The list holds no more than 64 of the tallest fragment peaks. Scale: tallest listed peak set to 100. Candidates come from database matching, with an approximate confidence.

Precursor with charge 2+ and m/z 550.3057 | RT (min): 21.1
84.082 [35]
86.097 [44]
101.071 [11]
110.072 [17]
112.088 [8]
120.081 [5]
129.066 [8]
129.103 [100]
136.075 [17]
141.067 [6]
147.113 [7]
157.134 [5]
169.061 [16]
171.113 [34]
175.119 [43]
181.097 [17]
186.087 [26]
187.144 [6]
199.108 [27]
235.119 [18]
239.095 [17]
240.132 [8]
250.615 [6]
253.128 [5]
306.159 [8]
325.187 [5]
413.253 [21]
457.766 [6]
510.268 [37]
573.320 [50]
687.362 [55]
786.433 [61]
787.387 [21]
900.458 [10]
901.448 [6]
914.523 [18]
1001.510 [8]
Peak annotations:
- 786.433: y7
- 687.362: y6
- 573.320: y5
- 86.097: imm(L/I)
- 175.119: y1
- 510.268: b5-NH3
- 84.082: imm(K-NH3)
- 171.113: int IG
- 186.087: b2
- 413.253: b4
- 914.523: y8
- 169.061: b2-NH3
- 101.071: imm(Q)
- 112.088: imm(R-NH3)
- 306.159: y2
- 457.766: y8++
- 325.187: int NPI
Proposed peptides:
* GQKVNPIGMR	99%
Mods: none; Formula: C46H82N16O13S; Bonds covered: 6 of 9; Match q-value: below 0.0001; Organism: Paracoccus denitrificans; Measured neutral mass: 1098.597 Da; Residues whose order the peaks leave open: G1-Q2, P6-G8

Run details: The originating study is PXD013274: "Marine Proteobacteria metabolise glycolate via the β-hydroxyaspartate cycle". Species sampled: Paracoccus denitrificans PD1222. Experimental condition: strain: PD1222; material: cells; time: mid-exponential phase; extract: SDS lysate, tryptic peptides (SP3). Protease used: trypsin. Mass spectrometer used: Q Exactive.